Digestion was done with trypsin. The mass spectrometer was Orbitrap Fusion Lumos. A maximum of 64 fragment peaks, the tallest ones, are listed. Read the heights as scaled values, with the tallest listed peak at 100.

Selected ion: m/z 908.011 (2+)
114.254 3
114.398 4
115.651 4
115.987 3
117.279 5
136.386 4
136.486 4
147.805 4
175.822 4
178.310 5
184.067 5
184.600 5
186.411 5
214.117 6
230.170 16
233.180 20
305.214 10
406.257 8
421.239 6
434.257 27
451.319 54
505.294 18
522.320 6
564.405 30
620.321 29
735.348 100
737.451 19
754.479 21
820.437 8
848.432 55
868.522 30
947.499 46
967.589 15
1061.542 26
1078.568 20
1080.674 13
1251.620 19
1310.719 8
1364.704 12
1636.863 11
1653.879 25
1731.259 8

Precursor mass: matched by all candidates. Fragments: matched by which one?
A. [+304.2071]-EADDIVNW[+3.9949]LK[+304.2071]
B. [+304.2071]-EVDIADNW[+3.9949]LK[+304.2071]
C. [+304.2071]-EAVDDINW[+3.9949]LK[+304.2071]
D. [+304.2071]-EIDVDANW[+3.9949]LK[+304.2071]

The answer is A. How many b and y ions does each candidate match? 16 for A, 9 for B, 11 for C and 9 for D.

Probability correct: 0.90
Peak annotations:
internal VN 214.117
intact tag 305.214
b1 434.257
y1 451.319
b2 505.294
y2 564.405
b3 620.321
b4 735.348
y3-NH3 737.451
y3 754.479
a5 820.437
b5 848.432
y4 868.522
b6 947.499
y5 967.589
b7 1061.542
y6 1080.674
b8 1251.620
y8 1310.719
b9 1364.704